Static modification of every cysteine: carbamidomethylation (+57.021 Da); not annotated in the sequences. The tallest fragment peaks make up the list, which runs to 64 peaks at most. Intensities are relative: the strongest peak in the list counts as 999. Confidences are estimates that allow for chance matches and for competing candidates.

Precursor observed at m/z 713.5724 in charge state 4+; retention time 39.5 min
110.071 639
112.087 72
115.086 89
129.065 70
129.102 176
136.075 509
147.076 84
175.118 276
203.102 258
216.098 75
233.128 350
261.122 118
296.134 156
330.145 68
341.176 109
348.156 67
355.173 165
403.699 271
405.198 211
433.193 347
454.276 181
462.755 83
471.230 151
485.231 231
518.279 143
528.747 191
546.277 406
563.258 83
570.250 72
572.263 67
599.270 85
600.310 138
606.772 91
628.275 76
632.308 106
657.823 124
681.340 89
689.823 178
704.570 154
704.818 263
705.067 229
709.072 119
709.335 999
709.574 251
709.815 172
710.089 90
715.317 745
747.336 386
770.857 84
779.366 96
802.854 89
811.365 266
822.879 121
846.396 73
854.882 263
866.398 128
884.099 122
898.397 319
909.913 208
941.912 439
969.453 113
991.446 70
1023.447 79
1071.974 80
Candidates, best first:
- ASHHIYPYSSSQDDEEW[Dioxidation]LRPVM[Oxidation]R, 0.80
Peak labels:
110.071 639 imm(H)
112.087 72 imm(R-NH3)
115.086 89 n/a
129.065 70 n/a
129.102 176 n/a
136.075 509 imm(Y)
147.076 84 n/a
175.118 276 y1
203.102 258 n/a
216.098 75 int. SQ
233.128 350 int. YP-CO
261.122 118 int. YP
296.134 156 b3
330.145 68 int. PYS-H2O
341.176 109 n/a
348.156 67 int. PYS
355.173 165 b6^2
403.699 271 b7^2
405.198 211 a4
433.193 347 b4
454.276 181 y4-CH4SO
462.755 83 n/a
471.230 151 n/a
485.231 231 b8^2
518.279 143 y4
528.747 191 b9^2
546.277 406 b5
563.258 83 b10-H2O^2
570.250 72 y13^3
572.263 67 b10^2
599.270 85 y14^3
600.310 138 y9-CH4SO^2
606.772 91 b11-H2O^2
628.275 76 y15^3
632.308 106 y9^2
657.823 124 y10-CH4SO^2
681.340 89 a6
689.823 178 y10^2
704.570 154 n/a
704.818 263 n/a
705.067 229 n/a
709.072 119 precursor-H2O^4
709.335 999 b6
709.574 251 n/a
709.815 172 n/a
710.089 90 n/a
715.317 745 n/a
747.336 386 y11^2
770.857 84 n/a
779.366 96 y12-CH4SO^2
802.854 89 y12-NH3^2
811.365 266 y12^2
822.879 121 y13-CH4SO^2
846.396 73 n/a
854.882 263 y13^2
866.398 128 y14-CH4SO^2
884.099 122 n/a
898.397 319 y14^2
909.913 208 y15-CH4SO^2
941.912 439 y15^2
969.453 113 b8
991.446 70 y16-CH4SO^2
1023.447 79 y16^2
1071.974 80 y17^2

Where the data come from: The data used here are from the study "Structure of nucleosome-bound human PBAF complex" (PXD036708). Sample species: Homo sapiens. The sample: strain: Expi293F; material: purified recombinant PBAF complex bound to acetylated nucleosome; treatment: DSS cross-linking with ADP-BeF3. Proteins were digested with trypsin. Instrument used: Q Exactive. Fragmentation used: HCD.